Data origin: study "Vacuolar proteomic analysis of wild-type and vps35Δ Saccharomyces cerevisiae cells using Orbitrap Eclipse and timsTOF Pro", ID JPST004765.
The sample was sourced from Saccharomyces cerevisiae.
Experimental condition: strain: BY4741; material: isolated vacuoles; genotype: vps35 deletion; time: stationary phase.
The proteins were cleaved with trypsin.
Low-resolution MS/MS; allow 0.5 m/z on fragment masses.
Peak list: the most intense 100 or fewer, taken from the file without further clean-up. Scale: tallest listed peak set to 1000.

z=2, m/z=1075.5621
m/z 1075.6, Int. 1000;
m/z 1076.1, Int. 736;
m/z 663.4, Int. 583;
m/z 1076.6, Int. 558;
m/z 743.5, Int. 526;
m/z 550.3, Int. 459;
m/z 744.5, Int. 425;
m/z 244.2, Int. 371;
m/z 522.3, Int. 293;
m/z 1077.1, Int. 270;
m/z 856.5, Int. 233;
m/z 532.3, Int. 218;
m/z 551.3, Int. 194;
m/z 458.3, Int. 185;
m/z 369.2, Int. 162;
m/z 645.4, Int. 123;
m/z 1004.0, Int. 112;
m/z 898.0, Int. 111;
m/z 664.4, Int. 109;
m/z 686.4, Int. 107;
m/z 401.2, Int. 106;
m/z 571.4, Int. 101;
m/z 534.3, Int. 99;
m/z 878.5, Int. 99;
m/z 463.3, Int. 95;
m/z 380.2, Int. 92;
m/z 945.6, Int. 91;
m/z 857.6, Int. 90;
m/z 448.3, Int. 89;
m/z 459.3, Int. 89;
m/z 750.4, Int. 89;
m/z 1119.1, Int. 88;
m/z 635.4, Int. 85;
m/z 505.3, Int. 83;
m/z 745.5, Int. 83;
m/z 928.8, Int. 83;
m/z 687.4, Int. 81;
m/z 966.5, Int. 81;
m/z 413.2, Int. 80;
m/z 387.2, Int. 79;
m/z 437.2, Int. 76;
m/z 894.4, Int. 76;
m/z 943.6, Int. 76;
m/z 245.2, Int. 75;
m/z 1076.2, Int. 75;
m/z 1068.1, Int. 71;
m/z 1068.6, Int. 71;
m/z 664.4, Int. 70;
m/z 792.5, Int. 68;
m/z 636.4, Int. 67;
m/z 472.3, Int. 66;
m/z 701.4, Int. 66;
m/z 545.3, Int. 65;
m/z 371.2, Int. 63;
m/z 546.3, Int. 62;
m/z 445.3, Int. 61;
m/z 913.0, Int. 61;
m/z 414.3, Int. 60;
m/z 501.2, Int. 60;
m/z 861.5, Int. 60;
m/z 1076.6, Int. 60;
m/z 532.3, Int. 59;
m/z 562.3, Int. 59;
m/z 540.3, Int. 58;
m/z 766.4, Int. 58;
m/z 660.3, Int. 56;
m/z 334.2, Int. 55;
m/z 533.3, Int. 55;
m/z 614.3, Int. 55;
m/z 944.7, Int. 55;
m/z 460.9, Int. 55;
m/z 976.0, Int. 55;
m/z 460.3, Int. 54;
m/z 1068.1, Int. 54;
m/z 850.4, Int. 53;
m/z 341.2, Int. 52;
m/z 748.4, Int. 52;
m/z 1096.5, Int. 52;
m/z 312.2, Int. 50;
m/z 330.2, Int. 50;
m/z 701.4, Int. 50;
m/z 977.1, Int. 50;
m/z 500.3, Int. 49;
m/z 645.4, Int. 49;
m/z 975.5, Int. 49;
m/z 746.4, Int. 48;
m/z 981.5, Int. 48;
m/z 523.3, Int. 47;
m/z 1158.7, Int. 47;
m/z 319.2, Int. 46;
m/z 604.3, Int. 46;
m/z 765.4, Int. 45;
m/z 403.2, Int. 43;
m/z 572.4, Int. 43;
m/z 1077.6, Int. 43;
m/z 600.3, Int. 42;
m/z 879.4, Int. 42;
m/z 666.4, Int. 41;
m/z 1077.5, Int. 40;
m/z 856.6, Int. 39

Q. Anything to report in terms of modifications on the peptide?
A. The answer is no.

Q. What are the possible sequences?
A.
1. SLEGYISQDTLSIGDLTIPK	secure, 99%

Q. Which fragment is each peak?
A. y2 = 244.2; y4 = 458.3; y5 = 571.4; y6 = 686.4; y7 = 743.5; y8 = 856.5; y9 = 943.6; b3 = 330.2; b4 = 387.2; b5 = 550.3; b6 = 663.4; b7 = 750.4; b8 = 878.5; b3-18 = 312.2; b4-18 = 369.2; b5-18 = 532.3; b6-18 = 645.4; b8-17 = 861.5; a5 = 522.3; a6 = 635.4; a8 = 850.4; b5+i = 551.3; y5+i = 572.4; b6+i = 664.4; b8+i = 879.4; y9+i = 944.7